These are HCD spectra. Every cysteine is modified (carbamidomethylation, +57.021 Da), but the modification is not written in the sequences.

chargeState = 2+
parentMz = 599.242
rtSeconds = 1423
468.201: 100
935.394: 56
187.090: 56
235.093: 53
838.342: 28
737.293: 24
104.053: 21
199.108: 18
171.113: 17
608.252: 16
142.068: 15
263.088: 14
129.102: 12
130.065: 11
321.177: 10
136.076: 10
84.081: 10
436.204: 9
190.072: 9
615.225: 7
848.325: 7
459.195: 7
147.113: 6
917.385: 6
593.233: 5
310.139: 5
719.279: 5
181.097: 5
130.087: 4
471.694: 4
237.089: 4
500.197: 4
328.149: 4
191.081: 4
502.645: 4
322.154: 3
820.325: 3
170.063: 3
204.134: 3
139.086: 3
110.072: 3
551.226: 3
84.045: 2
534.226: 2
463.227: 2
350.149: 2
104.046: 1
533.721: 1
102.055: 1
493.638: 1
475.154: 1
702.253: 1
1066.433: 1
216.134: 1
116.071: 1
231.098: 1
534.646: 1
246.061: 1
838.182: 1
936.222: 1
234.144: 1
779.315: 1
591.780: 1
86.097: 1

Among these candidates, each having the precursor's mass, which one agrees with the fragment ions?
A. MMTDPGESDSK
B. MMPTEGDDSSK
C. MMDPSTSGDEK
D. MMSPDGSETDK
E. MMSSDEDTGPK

Option B.

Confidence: 99%
Assigned peaks: {"147.113": "y1", "234.144": "y2", "321.177": "y3", "436.204": "y4", "551.226": "y5", "608.252": "y6", "737.293": "y7", "838.342": "y8", "935.394": "y9", "468.201": "y9²⁺", "1066.433": "y10", "533.721": "y10²⁺", "263.088": "b2", "129.102": "y1-H2O", "130.087": "y1-NH3", "216.134": "y2-H2O", "719.279": "y7-H2O", "820.325": "y8-H2O", "917.385": "y9-H2O", "459.195": "y9-H2O²⁺", "235.093": "a2", "171.113": "internal PT-CO", "181.097": "internal PT-H2O", "199.108": "internal PT", "231.098": "internal TE", "310.139": "internal PTE-H2O", "328.149": "internal PTE", "500.197": "internal PTEGD", "615.225": "internal PTEGDD", "84.045": "immonium E-H2O", "84.081": "immonium K-NH3", "102.055": "immonium E", "104.053": "immonium M"}